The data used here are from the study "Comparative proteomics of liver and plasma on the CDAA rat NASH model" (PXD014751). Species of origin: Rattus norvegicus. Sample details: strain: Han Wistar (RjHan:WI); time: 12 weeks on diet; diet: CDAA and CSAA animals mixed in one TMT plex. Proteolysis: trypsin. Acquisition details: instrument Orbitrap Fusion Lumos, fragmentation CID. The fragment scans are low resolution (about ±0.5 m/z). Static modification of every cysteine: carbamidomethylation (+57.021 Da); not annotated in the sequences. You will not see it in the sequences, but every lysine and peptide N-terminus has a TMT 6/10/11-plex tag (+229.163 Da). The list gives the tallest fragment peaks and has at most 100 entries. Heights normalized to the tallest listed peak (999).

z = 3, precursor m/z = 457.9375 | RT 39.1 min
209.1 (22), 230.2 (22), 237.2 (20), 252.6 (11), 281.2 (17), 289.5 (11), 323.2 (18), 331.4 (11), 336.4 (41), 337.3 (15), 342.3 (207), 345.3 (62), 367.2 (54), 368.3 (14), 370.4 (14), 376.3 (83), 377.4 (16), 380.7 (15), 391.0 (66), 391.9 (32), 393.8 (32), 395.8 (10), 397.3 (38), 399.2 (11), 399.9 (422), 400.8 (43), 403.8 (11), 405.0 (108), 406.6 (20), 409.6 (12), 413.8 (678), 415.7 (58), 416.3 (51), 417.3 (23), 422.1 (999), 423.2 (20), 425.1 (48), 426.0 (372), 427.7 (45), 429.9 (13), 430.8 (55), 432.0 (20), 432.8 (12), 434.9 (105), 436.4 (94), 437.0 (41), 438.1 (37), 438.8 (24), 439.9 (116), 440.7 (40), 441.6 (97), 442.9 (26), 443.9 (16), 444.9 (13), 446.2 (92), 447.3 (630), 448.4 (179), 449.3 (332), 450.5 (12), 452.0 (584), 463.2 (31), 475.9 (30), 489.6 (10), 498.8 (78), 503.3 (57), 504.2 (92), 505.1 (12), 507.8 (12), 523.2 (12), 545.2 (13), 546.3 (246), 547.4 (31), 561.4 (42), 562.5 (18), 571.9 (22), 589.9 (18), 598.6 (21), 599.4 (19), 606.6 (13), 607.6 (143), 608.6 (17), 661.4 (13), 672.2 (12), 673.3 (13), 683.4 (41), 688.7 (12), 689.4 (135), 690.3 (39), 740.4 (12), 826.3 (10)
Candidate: HHGQHVAK (0.99)
Monoisotopic mass: 1370.7937 Da; Error: -2.2 ppm; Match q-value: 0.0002; From protein: Protein O-glucosyltransferase 2 (Poglut2, A0A8I6AI78); Protein positions: 116-123; Measured neutral mass: 1370.791 Da
What each peak is:
  342.3 y4(2+)
  345.3 b4(2+)
  367.2 b1
  368.3 b1+i
  376.3 y1
  377.4 y1+i
  413.8 b5(2+)
  434.9 y6(2+)
  447.3 y2
  448.4 y2+i
  452.0 precursor-H2O(3+)
  463.2 b6(2+)
  498.8 b7(2+)
  503.3 y7(2+)
  504.2 b2
  505.1 b2+i
  546.3 y3
  547.4 y3+i
  561.4 b3
  562.5 b3+i
  683.4 y4
  689.4 b4
  690.3 b4+i